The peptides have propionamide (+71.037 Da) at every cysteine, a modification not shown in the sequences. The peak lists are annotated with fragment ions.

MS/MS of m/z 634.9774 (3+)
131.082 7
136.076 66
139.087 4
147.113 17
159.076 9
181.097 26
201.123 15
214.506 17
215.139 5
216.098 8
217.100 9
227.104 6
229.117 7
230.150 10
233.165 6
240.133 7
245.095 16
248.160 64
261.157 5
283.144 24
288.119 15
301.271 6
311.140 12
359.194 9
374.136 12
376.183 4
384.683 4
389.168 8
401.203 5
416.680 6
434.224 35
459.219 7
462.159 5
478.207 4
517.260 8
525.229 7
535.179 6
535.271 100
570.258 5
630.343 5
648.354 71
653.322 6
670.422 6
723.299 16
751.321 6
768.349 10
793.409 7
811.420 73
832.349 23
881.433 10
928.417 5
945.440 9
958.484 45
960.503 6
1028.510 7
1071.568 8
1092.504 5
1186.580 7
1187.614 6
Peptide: none found

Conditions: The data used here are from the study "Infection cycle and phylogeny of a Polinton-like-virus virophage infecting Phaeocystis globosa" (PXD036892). Experimental condition: method: Q Exactive HF. Proteins were subjected to digestion with trypsin. MS/MS fragmentation: HCD.